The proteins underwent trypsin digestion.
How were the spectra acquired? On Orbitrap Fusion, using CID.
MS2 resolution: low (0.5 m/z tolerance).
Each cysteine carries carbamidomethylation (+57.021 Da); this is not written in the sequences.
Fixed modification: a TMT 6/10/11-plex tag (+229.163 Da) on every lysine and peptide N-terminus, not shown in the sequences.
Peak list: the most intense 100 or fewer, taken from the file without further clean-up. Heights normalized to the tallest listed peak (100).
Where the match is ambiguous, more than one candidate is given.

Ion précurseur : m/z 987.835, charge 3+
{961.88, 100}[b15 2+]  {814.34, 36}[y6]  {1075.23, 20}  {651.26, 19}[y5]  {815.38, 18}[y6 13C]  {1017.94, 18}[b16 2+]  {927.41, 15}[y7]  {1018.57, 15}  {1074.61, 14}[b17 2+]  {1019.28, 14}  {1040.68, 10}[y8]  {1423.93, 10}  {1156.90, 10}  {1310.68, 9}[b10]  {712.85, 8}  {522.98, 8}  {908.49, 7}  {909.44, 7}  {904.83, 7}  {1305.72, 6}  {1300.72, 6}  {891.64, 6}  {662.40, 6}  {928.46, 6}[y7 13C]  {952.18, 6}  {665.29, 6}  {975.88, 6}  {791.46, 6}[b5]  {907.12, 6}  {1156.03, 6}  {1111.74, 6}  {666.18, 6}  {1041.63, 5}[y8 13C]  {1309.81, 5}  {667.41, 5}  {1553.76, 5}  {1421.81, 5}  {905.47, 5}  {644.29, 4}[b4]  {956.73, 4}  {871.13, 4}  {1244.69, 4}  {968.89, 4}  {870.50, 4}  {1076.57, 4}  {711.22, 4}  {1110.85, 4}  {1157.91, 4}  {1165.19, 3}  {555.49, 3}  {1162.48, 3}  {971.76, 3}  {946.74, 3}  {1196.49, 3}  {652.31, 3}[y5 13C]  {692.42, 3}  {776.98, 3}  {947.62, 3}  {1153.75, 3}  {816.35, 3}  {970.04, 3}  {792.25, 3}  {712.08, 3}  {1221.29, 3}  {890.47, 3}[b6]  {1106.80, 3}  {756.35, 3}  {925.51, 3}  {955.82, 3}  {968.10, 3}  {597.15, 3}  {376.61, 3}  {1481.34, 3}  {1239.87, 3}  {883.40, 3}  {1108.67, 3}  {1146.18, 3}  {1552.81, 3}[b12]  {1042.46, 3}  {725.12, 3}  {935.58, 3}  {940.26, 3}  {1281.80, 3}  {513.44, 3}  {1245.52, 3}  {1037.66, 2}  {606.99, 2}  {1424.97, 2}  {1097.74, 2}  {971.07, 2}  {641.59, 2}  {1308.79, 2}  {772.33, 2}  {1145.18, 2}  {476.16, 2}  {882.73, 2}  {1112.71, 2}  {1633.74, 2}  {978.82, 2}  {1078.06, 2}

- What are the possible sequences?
  * DADLFVGYEALEQQLLLYQCSTR [0.99]